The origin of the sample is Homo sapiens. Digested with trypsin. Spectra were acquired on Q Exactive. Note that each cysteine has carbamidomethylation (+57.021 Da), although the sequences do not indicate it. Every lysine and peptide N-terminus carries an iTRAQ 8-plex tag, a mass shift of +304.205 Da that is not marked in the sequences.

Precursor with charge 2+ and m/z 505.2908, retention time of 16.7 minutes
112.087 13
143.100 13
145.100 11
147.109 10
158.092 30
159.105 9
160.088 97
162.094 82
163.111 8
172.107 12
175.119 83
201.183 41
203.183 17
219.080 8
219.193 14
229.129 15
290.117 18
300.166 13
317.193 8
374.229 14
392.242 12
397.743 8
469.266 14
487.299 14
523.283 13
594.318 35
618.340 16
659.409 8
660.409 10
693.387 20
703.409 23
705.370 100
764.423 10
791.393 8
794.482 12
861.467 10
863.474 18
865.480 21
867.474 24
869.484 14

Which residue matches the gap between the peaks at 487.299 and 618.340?
The peaks are 131.041 apart, matching methionine (M) with residue mass 131.040.

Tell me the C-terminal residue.
R (arginine).

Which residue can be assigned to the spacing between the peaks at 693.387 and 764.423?
The observed gap, 71.036, agrees with the residue mass of alanine (A), 71.037.

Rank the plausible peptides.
{"SMAVAAR": "confident"}

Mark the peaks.
175.119 is y1; 317.193 is y3; 487.299 is y5; 618.340 is y6; 392.242 is b1; 523.283 is b2; 594.318 is b3; 693.387 is b4; 764.423 is b5; 158.092 is y1-NH3; 229.129 is y2-NH3; 300.166 is y3-NH3; 112.087 is imm. R-NH3